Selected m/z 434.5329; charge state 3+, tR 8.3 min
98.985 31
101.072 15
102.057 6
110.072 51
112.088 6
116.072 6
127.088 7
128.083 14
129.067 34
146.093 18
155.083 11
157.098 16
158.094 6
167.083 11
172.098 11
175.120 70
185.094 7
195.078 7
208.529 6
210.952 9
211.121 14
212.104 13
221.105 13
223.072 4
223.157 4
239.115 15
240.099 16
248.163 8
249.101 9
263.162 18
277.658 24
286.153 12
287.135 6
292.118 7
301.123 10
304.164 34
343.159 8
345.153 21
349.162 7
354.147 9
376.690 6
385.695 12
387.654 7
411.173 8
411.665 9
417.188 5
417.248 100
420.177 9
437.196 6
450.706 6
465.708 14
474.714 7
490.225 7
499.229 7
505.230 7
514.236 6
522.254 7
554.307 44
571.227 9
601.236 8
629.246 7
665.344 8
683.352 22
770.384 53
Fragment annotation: no assignments
Proposed peptides: no confident match
Measured neutral mass: 1300.577 Da

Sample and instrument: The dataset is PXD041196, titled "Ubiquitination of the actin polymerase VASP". Organism of origin: Homo sapiens. Sample conditions: strain: HEK293; material: immunoprecipitated Myc-VASP gel band; genotype: overexpression of Myc-tagged human VASP; treatment: MG-132; dose: 10 µM; time: 1 h; extract: Myc immunoprecipitation. The digesting enzyme was trypsin. Fragmentation by HCD; spectra measured on Q Exactive HF.